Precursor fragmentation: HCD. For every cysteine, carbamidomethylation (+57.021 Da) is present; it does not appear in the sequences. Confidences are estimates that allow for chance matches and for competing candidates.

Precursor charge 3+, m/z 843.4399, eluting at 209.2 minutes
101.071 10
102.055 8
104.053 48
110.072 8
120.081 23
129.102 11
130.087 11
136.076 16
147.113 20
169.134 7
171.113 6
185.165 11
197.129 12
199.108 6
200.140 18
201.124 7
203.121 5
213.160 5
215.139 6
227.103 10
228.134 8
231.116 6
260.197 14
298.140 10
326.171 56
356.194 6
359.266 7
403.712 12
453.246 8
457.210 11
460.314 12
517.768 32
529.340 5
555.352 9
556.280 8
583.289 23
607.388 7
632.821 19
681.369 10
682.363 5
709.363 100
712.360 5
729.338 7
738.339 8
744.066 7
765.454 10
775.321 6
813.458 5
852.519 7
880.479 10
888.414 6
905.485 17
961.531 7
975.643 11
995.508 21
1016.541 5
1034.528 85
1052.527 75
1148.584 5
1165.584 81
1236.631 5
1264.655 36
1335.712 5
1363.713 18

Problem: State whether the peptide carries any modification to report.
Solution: Yep: cyclisation to pyroglutamate on the N-terminus.

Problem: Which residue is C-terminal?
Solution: Lysine, K.

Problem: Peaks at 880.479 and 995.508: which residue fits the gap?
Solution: Measured gap 115.029 versus residue mass 115.027: a match to aspartate (D).

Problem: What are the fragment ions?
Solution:
immonium Q 101.071
immonium E 102.055
immonium M 104.053
immonium F 120.081
y1-H2O 129.102
y1-NH3 130.087
y1 147.113
internal PV-CO 169.134
internal GI 171.113
internal VI-CO 185.165
internal PV 197.129
internal TV 201.124
internal MV-CO 203.121
internal VI 213.160
internal MV 231.116
y2 260.197
internal PVE 326.171
y3 359.266
b8++ 403.712
b9++ 453.246
internal PVEM 457.210
y4 460.314
b10++ 517.768
internal PVEMV 556.280
b11++ 583.289
y5 607.388
b12++ 632.821
a7 681.369
b13++ 682.363
b7 709.363
y7 765.454
y8 880.479
b9 905.485
y9 995.508
b10 1034.528
y10 1052.527
y11-NH3 1148.584
parent++ 1264.655
a13 1335.712
b13 1363.713

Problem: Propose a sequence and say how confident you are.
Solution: [Gln->pyro-Glu]-QARAEGIPVEMVVIGDDSAFTVLK 99%

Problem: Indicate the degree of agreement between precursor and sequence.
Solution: The calculated m/z is 843.4404, so the error is -0.5 ppm.